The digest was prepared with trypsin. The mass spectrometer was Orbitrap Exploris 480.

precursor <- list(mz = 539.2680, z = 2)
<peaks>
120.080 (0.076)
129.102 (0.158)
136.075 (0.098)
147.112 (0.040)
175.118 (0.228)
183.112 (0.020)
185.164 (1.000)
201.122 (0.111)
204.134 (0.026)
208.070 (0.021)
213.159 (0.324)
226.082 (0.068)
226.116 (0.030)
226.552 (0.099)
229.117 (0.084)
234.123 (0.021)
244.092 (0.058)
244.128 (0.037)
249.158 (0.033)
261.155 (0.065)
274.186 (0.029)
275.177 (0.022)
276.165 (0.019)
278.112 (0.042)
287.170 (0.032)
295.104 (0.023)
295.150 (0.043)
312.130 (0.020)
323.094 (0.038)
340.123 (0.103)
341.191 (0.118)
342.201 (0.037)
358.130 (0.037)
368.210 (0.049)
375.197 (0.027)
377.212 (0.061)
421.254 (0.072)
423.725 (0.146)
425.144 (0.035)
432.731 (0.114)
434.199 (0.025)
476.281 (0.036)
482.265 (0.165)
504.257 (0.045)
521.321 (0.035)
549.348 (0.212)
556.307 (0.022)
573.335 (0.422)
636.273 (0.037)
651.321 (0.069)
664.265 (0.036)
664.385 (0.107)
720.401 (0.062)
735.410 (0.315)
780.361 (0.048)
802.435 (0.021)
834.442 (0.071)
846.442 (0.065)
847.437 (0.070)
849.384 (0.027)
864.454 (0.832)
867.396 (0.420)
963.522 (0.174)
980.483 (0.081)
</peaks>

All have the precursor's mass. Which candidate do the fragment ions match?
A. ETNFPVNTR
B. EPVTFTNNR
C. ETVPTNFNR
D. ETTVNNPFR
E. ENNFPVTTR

Candidate E. Matched fragment ions of the b and y series: 3 for A, 3 for B, 3 for C, 2 for D and 10 for E.

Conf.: confident
Fragment ions: 120.080 (immonium F); 175.118 (y1); 226.082 (b2-H2O); 244.092 (b2); 276.165 (y2); 287.170 (y5²⁺); 340.123 (b3-H2O); 358.130 (b3); 377.212 (y3); 476.281 (y4); 556.307 (y5-NH3); 573.335 (y5); 720.401 (y6); 834.442 (y7)